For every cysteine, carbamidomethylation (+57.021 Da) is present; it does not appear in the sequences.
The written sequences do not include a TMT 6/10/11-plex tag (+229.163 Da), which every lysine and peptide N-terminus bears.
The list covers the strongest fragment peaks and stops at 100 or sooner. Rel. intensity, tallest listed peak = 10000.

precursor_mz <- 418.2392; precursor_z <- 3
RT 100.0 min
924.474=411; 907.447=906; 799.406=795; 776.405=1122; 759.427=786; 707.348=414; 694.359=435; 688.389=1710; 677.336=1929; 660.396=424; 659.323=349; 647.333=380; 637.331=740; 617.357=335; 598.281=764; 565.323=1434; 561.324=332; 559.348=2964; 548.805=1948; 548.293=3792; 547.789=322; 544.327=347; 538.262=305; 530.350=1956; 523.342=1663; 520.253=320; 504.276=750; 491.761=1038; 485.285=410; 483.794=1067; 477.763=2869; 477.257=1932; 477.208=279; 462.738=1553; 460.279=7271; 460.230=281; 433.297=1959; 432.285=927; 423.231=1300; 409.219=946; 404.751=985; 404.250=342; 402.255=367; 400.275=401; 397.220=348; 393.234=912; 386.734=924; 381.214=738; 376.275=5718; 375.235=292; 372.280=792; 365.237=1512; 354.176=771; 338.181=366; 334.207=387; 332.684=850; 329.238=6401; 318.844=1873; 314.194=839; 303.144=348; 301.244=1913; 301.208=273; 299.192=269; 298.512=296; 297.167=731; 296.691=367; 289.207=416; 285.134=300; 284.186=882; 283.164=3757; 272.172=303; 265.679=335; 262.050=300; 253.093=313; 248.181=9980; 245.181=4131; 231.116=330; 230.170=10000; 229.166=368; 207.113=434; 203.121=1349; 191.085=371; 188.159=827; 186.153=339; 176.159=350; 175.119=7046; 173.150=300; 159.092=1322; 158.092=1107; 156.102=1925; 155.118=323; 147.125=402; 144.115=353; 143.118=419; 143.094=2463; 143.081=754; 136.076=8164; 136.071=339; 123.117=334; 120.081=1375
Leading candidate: VMVEAYRR
Est. probability: 99%
Modifications: only the fixed ones; Monoisotopic mass: 1251.6961 Da; Intensity explained: 49%; From protein: Golgin subfamily A member 3 (GOLGA3, Q08378); Taxon: Homo sapiens; Residues whose order the peaks leave open: Y6-R7
Ion assignments:
136.076	Y immonium
158.092	y(1)-NH3
175.119	y(1)
203.121	internal MV-CO
230.170	cleaved tag
231.116	internal MV
283.164	y(4)++
301.244	a(1)
314.194	y(2)-NH3
329.238	b(1)
397.220	y(6)++
432.285	a(2)
460.279	b(2)
462.738	y(7)++
477.257	y(3)-NH3
520.253	internal EAYR
548.293	y(4)-NH3
559.348	b(3)
565.323	y(4)
660.396	a(4)
677.336	y(5)-NH3
688.389	b(4)
694.359	y(5)
759.427	b(5)
776.405	y(6)-NH3
907.447	y(7)-NH3
924.474	y(7)

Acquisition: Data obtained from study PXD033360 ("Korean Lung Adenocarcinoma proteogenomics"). The sample under study is from Homo sapiens. Conditions of this sample: material: lung tissue; clinical group: never-smoker lung adenocarcinoma without EGFR or ALK alteration; extract: tryptic peptides, high-pH reversed-phase fraction, global proteome; fraction: 7. enzyme=trypsin. Instrument and fragmentation method: Q Exactive, HCD.